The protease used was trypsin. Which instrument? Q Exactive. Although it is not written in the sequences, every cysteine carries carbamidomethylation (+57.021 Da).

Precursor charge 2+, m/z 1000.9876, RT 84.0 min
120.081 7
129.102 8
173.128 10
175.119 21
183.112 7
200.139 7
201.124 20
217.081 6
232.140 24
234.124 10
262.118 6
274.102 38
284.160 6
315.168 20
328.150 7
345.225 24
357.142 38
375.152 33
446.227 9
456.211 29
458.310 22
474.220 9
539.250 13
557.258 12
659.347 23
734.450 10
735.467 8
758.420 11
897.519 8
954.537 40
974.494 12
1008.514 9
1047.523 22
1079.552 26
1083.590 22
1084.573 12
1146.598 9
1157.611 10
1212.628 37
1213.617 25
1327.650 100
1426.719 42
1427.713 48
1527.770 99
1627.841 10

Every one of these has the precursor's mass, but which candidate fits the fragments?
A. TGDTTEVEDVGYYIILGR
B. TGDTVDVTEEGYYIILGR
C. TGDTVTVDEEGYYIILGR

C fits best. Matched b and y ions: 9 for A, 13 for B and 15 for C.

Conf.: probable
Labelled peaks:
175.12,y1
232.14,y2
345.23,y3
458.31,y4
734.45,y6
897.52,y7
954.54,y8
1083.59,y9
1212.63,y10
1327.65,y11
1426.72,y12
1527.77,y13
274.10,b3
375.15,b4
474.22,b5
357.14,b4-H2O
456.21,b5-H2O
557.26,b6-H2O
446.23,a5
173.13,internal-TV-CO
183.11,internal-TV-H2O
201.12,internal-TV
217.08,internal-DT
1427.71,y12 13C